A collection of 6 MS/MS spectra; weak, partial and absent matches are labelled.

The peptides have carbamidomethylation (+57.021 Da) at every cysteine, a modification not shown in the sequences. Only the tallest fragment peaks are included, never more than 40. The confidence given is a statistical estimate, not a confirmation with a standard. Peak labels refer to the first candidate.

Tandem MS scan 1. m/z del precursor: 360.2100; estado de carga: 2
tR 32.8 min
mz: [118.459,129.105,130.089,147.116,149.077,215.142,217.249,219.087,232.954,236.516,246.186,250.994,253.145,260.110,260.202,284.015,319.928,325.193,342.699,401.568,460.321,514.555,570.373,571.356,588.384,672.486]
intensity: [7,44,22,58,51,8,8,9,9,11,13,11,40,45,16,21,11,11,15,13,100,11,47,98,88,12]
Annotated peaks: no ion series assigned
Proposed peptide: unassigned

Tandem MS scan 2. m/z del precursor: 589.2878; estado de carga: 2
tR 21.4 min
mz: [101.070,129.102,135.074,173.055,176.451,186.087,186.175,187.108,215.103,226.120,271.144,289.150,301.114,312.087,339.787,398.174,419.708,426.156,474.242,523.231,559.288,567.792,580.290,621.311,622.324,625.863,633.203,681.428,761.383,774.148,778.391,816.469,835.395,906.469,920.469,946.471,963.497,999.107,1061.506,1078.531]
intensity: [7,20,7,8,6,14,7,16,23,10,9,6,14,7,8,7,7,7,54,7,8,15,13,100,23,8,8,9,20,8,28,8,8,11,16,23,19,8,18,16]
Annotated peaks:
474.242  y(4)
621.311  y(5) +F
778.391  y(6) +R(cit)
215.103  b(2) +VD
187.108  a(2)
173.055  internal-DG
186.087  internal-GQ
301.114  internal-DGQ
101.070  Imm-Q
Proposed peptide: VDGQR(cit)FGQNR
Confidence: moderate, 80%
Lower-ranked matches: VDGQ(deam)RFGQNR (very weak, 15%)
The fragments leave the site open.
Protein: CB1 cannabinoid receptor-interacting protein 1 (CNRIP1, Q96F85)
Residues: 27-36

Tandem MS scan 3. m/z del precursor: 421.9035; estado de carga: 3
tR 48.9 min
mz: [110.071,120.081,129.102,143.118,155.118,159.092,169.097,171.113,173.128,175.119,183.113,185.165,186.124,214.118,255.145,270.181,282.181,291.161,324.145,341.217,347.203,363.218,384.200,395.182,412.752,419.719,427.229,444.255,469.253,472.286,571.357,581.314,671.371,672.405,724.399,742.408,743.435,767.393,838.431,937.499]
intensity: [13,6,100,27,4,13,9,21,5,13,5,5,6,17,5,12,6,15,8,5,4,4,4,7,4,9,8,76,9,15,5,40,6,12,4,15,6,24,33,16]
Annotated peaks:
175.119  y(1) +R
347.203  y(3) +TA
444.255  y(4) +P
581.314  y(5) +H
291.161  y(5)^2
767.393  y(6) +W
384.200  y(6)^2
838.431  y(7) +A
419.719  y(7)^2
427.229  y(4)-NH3
214.118  y(4)-NH3^2
143.118  internal-GI-CO
171.113  internal-GI
324.145  internal-WH
395.182  internal-AWH
110.071  Imm-H
159.092  Imm-W
Proposed peptide: (carb)-VGIIAWHPTAR
Confidence: very strong, 99%
Elemental formula: C58H90N18O14
Bonds covered: 6 of 10
Protein: Coronin-1B (CORO1B, Q9BR76)
Residues: 135-145
Order not shown by the fragments: V1-I4, T9-A10

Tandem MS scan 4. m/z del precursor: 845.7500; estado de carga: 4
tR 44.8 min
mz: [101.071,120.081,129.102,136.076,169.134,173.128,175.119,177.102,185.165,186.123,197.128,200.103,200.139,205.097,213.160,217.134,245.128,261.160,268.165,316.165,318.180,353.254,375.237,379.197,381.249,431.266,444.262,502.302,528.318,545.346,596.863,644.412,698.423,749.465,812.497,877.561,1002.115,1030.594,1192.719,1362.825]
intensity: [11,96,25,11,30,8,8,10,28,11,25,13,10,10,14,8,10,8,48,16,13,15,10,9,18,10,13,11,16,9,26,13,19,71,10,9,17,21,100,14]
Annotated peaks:
175.119  y(1) +R
749.465  y(7)
375.237  y(7)^2
877.561  y(8) +K
1192.719  y(11) +PFA
596.863  y(11)^2
1362.825  y(13) +GI
1002.115  y(19)^2
213.160  b(2) +VL
545.346  b(5) +GKF
644.412  b(6) +V
1030.594  b(10)
381.249  b(4)-NH3
528.318  b(5)-NH3
185.165  a(2)
169.134  internal-PV-CO
177.102  internal-GF-CO
186.123  internal-GK
197.128  internal-PV
200.103  internal-AQ
200.139  internal-AK
205.097  internal-GF
217.134  internal-PF-CO
245.128  internal-PF
261.160  internal-IF
268.165  internal-PVA
316.165  internal-PFA
318.180  internal-FLG
431.266  internal-VAIF
444.262  internal-PFAK
101.071  Imm-Q
120.081  Imm-F
Proposed peptide: VLGKFVSLEGFAQPVAIFLGIPFAKPPLGPLR via the M+1 peak
Confidence: strong, 90%
Elemental formula: C166H260N38O37
Bonds covered: 10 of 31
Protein: Liver carboxylesterase 1 (CES1, P23141)
Residues: 33-64
Order not shown by the fragments: V1-L2, G3-F5, S7-G10, F11-Q13, P14-L19, G20-I21, P22-A24, P26-L31

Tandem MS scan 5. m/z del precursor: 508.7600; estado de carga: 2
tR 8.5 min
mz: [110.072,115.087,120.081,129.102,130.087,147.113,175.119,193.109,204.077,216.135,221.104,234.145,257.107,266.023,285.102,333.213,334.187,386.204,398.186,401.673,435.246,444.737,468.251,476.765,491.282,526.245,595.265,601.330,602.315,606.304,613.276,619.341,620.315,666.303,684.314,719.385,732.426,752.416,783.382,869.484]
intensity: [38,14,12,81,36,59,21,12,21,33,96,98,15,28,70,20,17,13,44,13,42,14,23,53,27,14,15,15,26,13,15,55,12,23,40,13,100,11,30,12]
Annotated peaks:
147.113  y(1) +K
234.145  y(2) +S
333.213  y(3) +V
491.282  y(5) +SA
619.341  y(6) +Q
732.426  y(7) +I
869.484  y(8) +H
435.246  y(8)^2
285.102  b(2) +M(ox)H
398.186  b(3) +I
526.245  b(4) +Q
613.276  b(5) +S
684.314  b(6) +A
783.382  b(7) +V
129.102  y(1)-H2O
130.087  y(1)-NH3
216.135  y(2)-H2O
601.330  y(6)-H2O
602.315  y(6)-NH3
221.104  b(2)-CH4SO
334.187  b(3)-CH4SO
595.265  b(5)-H2O
620.315  b(6)-CH4SO
666.303  b(6)-H2O
719.385  b(7)-CH4SO
257.107  a(2)
476.765  parent-CH4SO^2
386.204  internal-QSAV
110.072  Imm-H
Proposed peptide: M(ox)HIQSAVSK
Confidence: strong, 90%
Elemental formula: C42H73N13O14S
Bonds covered: 8 of 8
Protein: Biorientation of chromosomes in cell division protein 1-like 1 (BOD1L1, Q8NFC6)
Residues: 1207-1215
Order not shown by the fragments: none

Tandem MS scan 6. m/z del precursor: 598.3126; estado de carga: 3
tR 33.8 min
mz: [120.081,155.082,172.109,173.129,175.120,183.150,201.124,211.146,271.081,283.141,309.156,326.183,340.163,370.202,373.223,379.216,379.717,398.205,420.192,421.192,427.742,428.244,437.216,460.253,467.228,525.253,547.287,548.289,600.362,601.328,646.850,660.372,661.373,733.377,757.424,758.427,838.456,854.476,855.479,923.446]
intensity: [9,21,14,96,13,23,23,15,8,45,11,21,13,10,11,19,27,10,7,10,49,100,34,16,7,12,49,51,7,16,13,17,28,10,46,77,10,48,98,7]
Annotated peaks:
175.120  y(1) +R
373.223  y(3) +PT
460.253  y(4) +S
547.287  y(5) +S
660.372  y(6) +L
757.424  y(7) +P
379.216  y(7)^2
854.476  y(8) +P
427.742  y(8)^2
201.124  b(2) +SL
398.205  b(5)-H2O
173.129  a(2)
283.141  internal-PGQ
309.156  internal-PGPG
340.163  internal-GPGQ
437.216  internal-PGPGQ
Proposed peptide: SLGSASPGPGQPPLSSPTR
Confidence: strong, 90%
Elemental formula: C76H125N23O27
Bonds covered: 8 of 18
Protein: Palmitoyltransferase ZDHHC5 (ZDHHC5, Q9C0B5)
Residues: 679-697
Order not shown by the fragments: S1-L2, G3-Q11, P17-T18

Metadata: The sample derives from Homo sapiens. Digest: trypsin. The spectra were recorded with HCD fragmentation.